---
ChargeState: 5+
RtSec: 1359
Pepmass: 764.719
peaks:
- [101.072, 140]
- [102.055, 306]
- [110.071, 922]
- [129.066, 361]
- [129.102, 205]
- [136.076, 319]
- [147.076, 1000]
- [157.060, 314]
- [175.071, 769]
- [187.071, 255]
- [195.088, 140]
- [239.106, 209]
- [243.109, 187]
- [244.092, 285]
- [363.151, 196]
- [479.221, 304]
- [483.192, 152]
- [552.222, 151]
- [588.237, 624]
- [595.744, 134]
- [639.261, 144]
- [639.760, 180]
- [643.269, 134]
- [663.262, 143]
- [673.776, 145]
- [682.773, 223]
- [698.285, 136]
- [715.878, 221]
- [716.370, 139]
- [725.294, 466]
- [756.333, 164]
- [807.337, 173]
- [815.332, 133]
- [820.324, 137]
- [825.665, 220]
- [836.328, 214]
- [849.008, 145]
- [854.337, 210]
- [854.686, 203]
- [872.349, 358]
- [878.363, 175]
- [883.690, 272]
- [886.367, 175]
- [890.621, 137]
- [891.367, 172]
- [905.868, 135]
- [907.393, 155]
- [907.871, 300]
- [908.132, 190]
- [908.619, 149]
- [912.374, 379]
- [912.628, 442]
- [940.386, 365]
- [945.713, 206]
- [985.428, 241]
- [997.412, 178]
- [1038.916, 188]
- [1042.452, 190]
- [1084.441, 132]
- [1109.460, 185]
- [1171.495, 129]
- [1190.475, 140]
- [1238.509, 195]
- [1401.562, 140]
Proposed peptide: SSSSGQHGSGLGESSGFGHHESSSGQSSSYSQHGSGSGHS (prob. 90%)
Monoisotopic mass: 3818.5410 Da
Protein: Hornerin (HRNR, Q86YZ3)
Precursor neutral mass: 3818.559 Da
Matched peaks:
* 147.076 = a2
* 110.071 = H immonium
* 175.071 = b2
* 588.237 = y7
* 725.294 = y8
* 940.386 = y10
* 872.349 = b10
* 136.076 = Y immonium
* 157.060 = b2-H2O
* 102.055 = E immonium
* 244.092 = b3-H2O
* 883.690 = y27+++
* 187.071 = internal GE
* 985.428 = b11
* 682.773 = y14++
* 825.665 = y25+++
* 836.328 = y9-NH3
* 854.337 = b10-H2O
* 945.713 = y29+++
* 854.686 = y26+++
* 363.151 = y8++
* 1042.452 = b12
* 1038.916 = y21++
* 243.109 = y2
* 639.760 = y13++ M+1
* 552.222 = y11++
* 673.776 = y14-H2O++
* 639.261 = y13++
* 101.072 = Q immonium
* 195.088 = internal HG
* 1190.475 = y12
* 905.868 = y19++
* 595.744 = y12++
* 815.332 = b9
* 1171.495 = b13

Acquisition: Sample from Homo sapiens. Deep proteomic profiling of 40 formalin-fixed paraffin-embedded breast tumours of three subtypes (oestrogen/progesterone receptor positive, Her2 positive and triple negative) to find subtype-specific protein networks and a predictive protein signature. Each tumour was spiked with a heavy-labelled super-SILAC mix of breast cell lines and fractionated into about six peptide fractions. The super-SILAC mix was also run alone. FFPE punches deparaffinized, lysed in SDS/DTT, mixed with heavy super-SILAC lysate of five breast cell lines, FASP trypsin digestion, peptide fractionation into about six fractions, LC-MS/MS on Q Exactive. Experimental condition: material: breast tumour tissue (FFPE) spiked with super-SILAC mix. The experiment used HCD for fragmentation.